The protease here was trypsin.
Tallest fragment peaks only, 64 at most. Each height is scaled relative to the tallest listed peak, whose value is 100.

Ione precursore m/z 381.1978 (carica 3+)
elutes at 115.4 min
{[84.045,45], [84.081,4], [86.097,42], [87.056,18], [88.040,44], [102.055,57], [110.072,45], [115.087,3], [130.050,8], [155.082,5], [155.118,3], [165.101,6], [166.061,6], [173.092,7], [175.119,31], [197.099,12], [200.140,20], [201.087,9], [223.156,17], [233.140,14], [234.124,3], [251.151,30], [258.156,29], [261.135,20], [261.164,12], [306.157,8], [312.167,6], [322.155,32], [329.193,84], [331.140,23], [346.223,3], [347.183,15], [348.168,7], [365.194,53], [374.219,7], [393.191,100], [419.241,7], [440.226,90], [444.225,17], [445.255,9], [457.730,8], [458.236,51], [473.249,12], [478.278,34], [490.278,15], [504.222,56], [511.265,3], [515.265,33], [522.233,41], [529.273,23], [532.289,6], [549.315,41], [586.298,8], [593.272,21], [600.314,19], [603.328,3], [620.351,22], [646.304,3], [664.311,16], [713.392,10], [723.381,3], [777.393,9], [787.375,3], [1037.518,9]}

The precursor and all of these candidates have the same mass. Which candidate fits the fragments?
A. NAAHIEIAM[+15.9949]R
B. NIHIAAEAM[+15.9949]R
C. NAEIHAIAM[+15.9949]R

B, peptide NIHIAAEAM[+15.9949]R.

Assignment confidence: 0.99
Fragment matches: Imm-E-H2O (84.05); Imm-L/I (86.10); a1 (87.06); Imm-E (102.06); Imm-H (110.07); y3-CH4SO²⁺ (165.10); int(AE-CO) (173.09); y1 (175.12); y3²⁺ (197.10); a2 (200.14); int(AE) (201.09); int(IH-CO) (223.16); int(IH) (251.15); y2-CH4SO (258.16); y2 (322.16); y3-CH4SO (329.19); b3-H2O (347.18); b3-NH3 (348.17); b3 (365.19); y3 (393.19); y8²⁺ (457.73); y4-CH4SO (458.24); b4 (478.28); y4-H2O (504.22); y4 (522.23); y5-CH4SO (529.27); b5-NH3 (532.29); b5 (549.32); y5 (593.27); y6-CH4SO (600.31); b6-NH3 (603.33); b6 (620.35); y6-H2O (646.30); y6 (664.31); y7-CH4SO (713.39); y7 (777.39)